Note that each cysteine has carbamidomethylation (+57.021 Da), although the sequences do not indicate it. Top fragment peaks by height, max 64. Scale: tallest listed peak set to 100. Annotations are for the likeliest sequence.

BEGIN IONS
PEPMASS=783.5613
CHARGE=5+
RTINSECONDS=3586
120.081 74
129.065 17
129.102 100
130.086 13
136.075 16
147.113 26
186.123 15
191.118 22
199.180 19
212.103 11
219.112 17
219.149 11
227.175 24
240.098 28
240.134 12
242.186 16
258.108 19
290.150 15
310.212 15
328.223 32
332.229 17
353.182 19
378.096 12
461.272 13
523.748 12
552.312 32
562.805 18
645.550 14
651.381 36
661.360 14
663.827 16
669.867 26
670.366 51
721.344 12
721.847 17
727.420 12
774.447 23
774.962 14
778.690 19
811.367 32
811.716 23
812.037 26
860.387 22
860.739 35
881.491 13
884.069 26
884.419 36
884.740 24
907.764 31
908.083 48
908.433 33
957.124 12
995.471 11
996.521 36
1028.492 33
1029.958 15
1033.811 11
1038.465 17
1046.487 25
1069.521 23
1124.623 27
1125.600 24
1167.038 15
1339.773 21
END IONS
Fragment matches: y1 +K 147.113, y3 +GK 332.229, y4 +E 461.272, y6 +AE 661.360, y11++ 663.827, y12++ +D 721.344, y17++ 1038.465, y20+++ +VEK 811.367, y21+++ +F 860.387, y22+++ +A 884.069, y23+++ +A 907.764, b2 +EQ 258.108, b9 1046.487, b9++ 523.748, y1-H2O 129.102, y1-NH3 130.086, b2-H2O 240.098, b3-H2O 353.182, b5-H2O 552.312, b6-H2O 651.381, internal FAA 290.150, internal M[+15.9949]DD 378.096, F immonium 120.081, y12++ isotope 721.847
Sequence: EQLKAVM[+15.9949]DDFAAFVEKCCKADDKETCFAEEGKK
Reliability: probable, 90%
Other possibilities: nothing close
Modified residues: oxidation on M7
Elemental formula: C166H261N43O58S4
Calculated monoisotopic mass: 3912.7678 Da
Explained intensity: 42%
Cleavages seen: 13 of 32
From protein: Albumin (ALB, P02768)
Location: 566-598
Taxon: Homo sapiens

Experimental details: The origin of the sample is Homo sapiens. Recorded for this sample: clinical group: histologically normal; time: fetal; material: gut; extract: basic reversed-phase peptide fractionation; method: basic reversed-phase fractionation, LTQ Orbitrap Elite; fraction: 14. The digesting enzyme was trypsin. The fragmentation method was HCD.